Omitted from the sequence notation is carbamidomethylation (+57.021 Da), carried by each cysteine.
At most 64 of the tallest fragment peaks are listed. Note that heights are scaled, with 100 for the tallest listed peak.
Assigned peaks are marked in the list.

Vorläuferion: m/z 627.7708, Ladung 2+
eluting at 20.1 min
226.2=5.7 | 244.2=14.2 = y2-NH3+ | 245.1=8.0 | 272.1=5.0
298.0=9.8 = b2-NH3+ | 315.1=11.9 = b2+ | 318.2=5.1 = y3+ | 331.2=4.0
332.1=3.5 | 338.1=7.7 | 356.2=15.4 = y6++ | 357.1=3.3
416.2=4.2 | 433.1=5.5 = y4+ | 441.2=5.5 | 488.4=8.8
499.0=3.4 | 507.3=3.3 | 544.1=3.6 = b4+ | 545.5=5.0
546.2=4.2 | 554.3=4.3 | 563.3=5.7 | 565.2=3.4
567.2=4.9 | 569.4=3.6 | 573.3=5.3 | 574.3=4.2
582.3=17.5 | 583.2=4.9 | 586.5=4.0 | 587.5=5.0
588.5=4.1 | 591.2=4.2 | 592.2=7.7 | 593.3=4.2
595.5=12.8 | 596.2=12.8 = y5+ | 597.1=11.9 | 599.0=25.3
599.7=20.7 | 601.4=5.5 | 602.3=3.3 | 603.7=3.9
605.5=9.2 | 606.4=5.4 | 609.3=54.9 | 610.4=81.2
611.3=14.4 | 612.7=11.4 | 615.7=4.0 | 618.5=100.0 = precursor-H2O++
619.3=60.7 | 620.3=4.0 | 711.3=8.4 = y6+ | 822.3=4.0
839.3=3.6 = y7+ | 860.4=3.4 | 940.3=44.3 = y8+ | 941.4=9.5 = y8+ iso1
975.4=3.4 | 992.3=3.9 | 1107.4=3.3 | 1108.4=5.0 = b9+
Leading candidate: WQTQDYDGNK, 99%
Modifications: none
Elemental formula: C54H75N15O20
Monoisotopic mass: 1253.5313 Da
Matched intensity: 33%
Neutral mass: 1253.527 Da
Order taken from the database: W1-Q2, G8-N9

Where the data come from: Conditions of this sample: run type: standard; material: synthetic tryptic peptide pool. The fragmentation method was CID, and the measurements were made on Orbitrap Fusion ETD. Fragments were measured at unit resolution, so match them within 0.5 m/z. Sample: chemically synthesised peptides.